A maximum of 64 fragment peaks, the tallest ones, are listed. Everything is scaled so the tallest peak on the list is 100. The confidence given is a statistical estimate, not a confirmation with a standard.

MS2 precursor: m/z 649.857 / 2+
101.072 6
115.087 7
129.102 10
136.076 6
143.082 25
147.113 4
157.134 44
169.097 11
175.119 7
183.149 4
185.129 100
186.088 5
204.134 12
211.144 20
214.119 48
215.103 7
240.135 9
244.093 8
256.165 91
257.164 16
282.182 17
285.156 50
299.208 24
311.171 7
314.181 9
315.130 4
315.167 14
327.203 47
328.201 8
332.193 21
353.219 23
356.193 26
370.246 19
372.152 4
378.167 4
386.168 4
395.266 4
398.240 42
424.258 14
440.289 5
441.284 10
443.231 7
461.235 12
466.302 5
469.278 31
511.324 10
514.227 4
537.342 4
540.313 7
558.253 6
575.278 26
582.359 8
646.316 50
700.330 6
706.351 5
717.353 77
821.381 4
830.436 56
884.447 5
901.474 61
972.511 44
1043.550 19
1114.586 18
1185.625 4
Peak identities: 147.113 (y1 +K), 204.134 (y2 +G), 332.193 (y3 +Q), 461.235 (y4 +E), 575.278 (y5 +N), 646.316 (y6 +A), 717.353 (y7 +A), 830.436 (y8 +L), 901.474 (y9 +A), 972.511 (y10 +A), 1043.550 (y11 +A), 1114.586 (y12 +A), 1185.625 (y13 +A), 185.129 (b2 +LA), 256.165 (b3 +A), 327.203 (b4 +A), 398.240 (b5 +A), 469.278 (b6 +A), 582.359 (b7 +L), 129.102 (y1-H2O), 314.181 (y3-H2O), 315.167 (y3-NH3), 558.253 (y5-NH3), 700.330 (y7-NH3), 884.447 (y9-NH3), 157.134 (a2), 299.208 (a4), 370.246 (a5), 441.284 (a6), 115.087 (int AA-CO), 143.082 (int AA), 186.088 (int AN), 214.119 (int AAA), 244.093 (int NE), 285.156 (int AAAA), 315.130 (int ANE), 372.152 (int NEQ), 386.168 (int AANE), 101.072 (imm(Q))
Peptide: LAAAAALAANEQGK
How sure: 0.99
Runners-up: none found
Modifications: none
Bonds covered: 13 of 13
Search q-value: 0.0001
Source protein: DSBA-like thioredoxin domain protein (MXAN_3206, Q1D7G6)
Location: 438-451
Protein's organism: Myxococcus xanthus
Measured neutral mass: 1297.699 Da

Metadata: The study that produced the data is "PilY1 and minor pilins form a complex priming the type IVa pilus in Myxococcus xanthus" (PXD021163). Sample from Myxococcus xanthus DK 1622. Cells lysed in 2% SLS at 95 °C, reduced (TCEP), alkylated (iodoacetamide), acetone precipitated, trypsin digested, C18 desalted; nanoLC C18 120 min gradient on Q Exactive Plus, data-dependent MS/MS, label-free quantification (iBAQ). Experimental condition: strain: DK1622 derivative. The proteins underwent trypsin digestion.